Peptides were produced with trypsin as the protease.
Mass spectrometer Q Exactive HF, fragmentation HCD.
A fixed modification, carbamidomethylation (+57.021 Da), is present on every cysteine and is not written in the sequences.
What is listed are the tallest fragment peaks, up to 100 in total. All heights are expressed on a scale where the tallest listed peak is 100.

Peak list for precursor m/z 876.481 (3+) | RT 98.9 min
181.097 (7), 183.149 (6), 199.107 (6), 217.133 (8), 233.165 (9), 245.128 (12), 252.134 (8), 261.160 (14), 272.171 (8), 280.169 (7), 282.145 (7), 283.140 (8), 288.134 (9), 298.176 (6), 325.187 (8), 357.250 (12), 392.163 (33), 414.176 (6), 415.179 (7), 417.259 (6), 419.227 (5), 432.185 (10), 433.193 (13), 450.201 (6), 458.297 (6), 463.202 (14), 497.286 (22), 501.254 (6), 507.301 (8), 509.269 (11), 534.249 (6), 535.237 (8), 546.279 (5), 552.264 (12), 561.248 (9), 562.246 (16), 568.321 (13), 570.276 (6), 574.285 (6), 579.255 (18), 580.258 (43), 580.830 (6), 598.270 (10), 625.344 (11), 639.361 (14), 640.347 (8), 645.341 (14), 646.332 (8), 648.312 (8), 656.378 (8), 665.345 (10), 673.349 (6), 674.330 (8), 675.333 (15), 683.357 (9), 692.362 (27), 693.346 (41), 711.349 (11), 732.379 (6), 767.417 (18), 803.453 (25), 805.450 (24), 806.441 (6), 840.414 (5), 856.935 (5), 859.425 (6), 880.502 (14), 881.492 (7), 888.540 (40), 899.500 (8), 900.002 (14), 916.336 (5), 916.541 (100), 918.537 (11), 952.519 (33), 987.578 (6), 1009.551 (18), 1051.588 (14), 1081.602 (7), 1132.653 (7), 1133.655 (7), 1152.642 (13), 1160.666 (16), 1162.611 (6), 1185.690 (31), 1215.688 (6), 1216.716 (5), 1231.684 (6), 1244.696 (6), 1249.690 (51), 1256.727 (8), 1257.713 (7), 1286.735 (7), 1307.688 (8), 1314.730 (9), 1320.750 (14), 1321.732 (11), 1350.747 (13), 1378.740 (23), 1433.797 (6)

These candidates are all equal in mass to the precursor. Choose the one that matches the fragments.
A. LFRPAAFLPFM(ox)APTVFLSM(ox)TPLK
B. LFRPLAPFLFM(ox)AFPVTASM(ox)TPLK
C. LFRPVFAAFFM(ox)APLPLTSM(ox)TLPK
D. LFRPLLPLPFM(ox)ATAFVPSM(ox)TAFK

The answer is A.

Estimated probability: 0.99
Peak annotations: 233.165 (a2); 261.160 (b2); 298.176 (internal PTV); 357.250 (y3); 392.163 (internal PFM(ox)); 417.259 (b3); 458.297 (y4); 463.202 (internal PFM(ox)A); 497.286 (b4-NH3); 507.301 (b9 2+); 568.321 (b5-NH3); 580.830 (b10 2+); 625.344 (y11 2+); 639.361 (b6-NH3); 645.341 (b11-H2O 2+); 656.378 (b6); 675.333 (y6-NH3); 692.362 (y6); 803.453 (b7); 805.450 (y7); 888.540 (a8); 899.500 (b8-NH3); 916.541 (b8); 952.519 (y8); 1051.588 (y9); 1152.642 (y10); 1160.666 (b10); 1185.690 (y11-CH4SO); 1231.684 (y11-H2O); 1249.690 (y11); 1256.727 (y12-CH4SO); 1307.688 (b11); 1314.730 (b12-CH4SO); 1350.747 (a12); 1378.740 (b12)